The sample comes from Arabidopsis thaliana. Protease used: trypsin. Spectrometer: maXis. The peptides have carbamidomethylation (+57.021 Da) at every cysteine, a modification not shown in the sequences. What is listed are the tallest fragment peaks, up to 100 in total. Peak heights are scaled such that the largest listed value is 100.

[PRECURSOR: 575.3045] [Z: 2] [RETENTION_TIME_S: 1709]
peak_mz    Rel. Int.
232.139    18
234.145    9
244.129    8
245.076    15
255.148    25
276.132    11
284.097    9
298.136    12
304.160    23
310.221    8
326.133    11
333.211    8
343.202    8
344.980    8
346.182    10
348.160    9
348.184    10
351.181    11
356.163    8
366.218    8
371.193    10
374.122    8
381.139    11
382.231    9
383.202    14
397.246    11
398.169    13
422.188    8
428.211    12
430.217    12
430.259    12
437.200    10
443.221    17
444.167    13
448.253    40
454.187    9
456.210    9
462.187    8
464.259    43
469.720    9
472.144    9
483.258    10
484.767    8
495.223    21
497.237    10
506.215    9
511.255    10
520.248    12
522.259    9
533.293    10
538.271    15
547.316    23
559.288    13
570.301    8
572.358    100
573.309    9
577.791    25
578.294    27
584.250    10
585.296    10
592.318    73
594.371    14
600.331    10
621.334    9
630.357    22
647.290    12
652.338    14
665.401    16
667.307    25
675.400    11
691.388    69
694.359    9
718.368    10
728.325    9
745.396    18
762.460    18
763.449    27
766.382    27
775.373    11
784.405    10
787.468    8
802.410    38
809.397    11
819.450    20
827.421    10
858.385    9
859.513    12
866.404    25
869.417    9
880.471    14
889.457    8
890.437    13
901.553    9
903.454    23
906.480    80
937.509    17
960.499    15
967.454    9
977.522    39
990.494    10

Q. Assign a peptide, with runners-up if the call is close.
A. TAASQVQAAFR
Assignment confidence: almost certain, 99%

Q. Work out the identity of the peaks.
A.
464.259	y4
592.318	y5
691.388	y6
819.450	y7
906.480	y8
977.522	y9
244.129	b3
802.410	y7-17
889.457	y8-17
960.499	y9-17

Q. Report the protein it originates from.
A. Conserved oligomeric Golgi complex subunit 3 (COG3, F4HQ84), residues 259 to 269 (shared; other genes: 2).

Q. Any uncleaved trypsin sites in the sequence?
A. No.

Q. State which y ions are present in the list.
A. y4, y5, y6, y7, y8 and y9.